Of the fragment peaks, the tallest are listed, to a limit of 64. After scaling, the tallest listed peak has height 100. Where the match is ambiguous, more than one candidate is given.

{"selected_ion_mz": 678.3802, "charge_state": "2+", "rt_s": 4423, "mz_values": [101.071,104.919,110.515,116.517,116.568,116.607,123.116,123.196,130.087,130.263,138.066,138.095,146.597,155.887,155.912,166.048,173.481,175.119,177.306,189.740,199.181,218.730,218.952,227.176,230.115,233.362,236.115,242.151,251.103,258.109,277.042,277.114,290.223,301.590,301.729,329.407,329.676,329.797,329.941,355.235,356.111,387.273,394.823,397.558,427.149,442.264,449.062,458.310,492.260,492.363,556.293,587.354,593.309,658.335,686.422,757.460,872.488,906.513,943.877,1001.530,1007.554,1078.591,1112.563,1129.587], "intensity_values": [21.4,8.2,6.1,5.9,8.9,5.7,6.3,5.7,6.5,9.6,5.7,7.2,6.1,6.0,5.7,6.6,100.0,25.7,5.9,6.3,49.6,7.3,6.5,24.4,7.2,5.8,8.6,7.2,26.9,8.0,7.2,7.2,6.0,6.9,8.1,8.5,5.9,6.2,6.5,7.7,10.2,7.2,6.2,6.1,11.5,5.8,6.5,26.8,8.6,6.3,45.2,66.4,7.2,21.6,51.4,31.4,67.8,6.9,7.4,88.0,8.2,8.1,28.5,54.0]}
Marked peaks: 175.119 is y1 | 387.273 is y3 | 458.310 is y4 | 587.354 is y5 | 686.422 is y6 | 757.460 is y7 | 872.488 is y8 | 1001.530 is y9 | 1129.587 is y10 | 227.176 is b2 | 355.235 is b3 | 492.260 is y9-H2O 2+ | 1112.563 is y10-NH3 | 556.293 is y10-H2O 2+ | 199.181 is a2 | 230.115 is internal-QE-CO | 242.151 is internal-LQ | 258.109 is internal-QE | 101.071 is imm(Q)
Hits:
  LLQEDAVEALVR	0.99
Molecular formula: C59H102N16O20 | Error: +0.2 ppm | Cleavages seen: 9 of 11 | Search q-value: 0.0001 | Protein: hydroxymethylpyrimidine kinase (thiD, Q72DJ8) | Residues: 116-127 | Observed mass: 1354.746 Da

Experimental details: Sample source (organism): Nitratidesulfovibrio vulgaris str. Hildenborough. Proteolysis: trypsin. Spectra were acquired by HCD fragmentation; the instrument was Orbitrap Fusion.